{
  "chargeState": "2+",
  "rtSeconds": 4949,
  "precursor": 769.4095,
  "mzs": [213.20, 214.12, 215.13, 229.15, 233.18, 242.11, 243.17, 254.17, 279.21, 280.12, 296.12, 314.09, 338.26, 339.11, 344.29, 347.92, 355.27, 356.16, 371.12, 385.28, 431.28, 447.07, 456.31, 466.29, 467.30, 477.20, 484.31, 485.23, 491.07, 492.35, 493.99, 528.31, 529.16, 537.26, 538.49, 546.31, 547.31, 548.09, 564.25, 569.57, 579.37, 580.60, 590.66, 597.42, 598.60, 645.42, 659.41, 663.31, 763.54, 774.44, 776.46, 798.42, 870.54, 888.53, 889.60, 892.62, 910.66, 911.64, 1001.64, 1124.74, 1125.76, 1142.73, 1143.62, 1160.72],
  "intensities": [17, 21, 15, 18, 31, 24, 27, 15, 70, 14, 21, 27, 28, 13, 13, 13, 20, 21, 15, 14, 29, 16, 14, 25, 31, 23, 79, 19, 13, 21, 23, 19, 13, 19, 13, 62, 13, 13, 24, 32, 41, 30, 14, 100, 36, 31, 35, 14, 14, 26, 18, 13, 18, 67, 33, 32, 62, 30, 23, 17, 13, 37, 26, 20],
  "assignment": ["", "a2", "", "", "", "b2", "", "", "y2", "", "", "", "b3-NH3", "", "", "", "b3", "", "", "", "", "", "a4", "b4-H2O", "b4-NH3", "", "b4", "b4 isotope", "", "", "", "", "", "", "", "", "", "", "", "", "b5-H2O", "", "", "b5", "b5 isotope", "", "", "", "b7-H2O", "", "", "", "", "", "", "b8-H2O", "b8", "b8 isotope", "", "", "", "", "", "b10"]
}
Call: QLLEIPSEYSVLF (prob. 0.99)
Modified residues: none
Chemical formula: C73H112N14O22
Error: -2.0 ppm
Intensity explained: 39%
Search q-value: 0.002

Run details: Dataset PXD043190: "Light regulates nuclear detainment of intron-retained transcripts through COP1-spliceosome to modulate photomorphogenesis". Species sampled: Arabidopsis thaliana. Recorded for this sample: genotype: DCS4 overexpression (Flag tag); treatment: immunoprecipitation bait DCS4 (Flag tag). Protease: trypsin. The instrument was Orbitrap Fusion, and the fragmentation method was HCD. MS2 resolution: low (0.5 m/z tolerance).